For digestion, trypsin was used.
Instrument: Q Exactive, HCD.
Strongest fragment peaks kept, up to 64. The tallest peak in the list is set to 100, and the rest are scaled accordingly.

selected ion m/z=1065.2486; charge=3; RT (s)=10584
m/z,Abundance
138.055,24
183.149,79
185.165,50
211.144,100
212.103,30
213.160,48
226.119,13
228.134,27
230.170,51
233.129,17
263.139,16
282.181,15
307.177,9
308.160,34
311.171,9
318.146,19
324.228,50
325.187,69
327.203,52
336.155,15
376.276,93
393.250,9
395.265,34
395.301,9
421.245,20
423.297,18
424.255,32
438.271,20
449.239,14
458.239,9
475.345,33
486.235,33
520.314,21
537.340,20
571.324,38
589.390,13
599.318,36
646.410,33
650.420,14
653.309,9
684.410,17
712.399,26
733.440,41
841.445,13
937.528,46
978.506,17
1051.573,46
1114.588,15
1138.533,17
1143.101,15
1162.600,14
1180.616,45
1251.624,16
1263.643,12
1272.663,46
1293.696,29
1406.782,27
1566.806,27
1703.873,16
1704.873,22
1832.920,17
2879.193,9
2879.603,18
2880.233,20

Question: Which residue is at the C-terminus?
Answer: The residue is lysine (K).

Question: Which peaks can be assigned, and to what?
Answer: y1 = 376.276; y2 = 475.345; y3 = 589.390; y4 = 646.410; y5 = 733.440; y7 = 937.528; y8 = 1051.573; y9 = 1180.616; y10 = 1293.696; y11 = 1406.782; y12 = 1566.806; y13 = 1703.873; y14 = 1832.920; y21^2+ = 1272.663; b2 = 213.160; b3 = 327.203; b4 = 424.255; b5 = 537.340; b6 = 650.420; y9-H2O = 1162.600; y21-H2O^2+ = 1263.643; b5-NH3 = 520.314; a2 = 185.165; internal-PL-CO = 183.149; internal-PL = 211.144; internal-NP = 212.103; internal-GPA = 226.119; internal-LN = 228.134; internal-PAL = 282.181; internal-PYG = 318.146; internal-PLL = 324.228; internal-LNP = 325.187; internal-PALI = 395.265; internal-LNPL = 438.271; internal-PYGPA = 486.235; internal-PYGPAL = 599.318; tag ion = 230.170; y13 13C = 1704.873

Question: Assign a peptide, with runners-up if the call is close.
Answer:
1. VLNPLLPYGPALIEHC[+57.0215]LLENGFSGNVK[+229.1629] (99%)

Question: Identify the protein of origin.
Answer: Ribosome quality control complex subunit NEMF (NEMF, O60524), residues 186 to 212.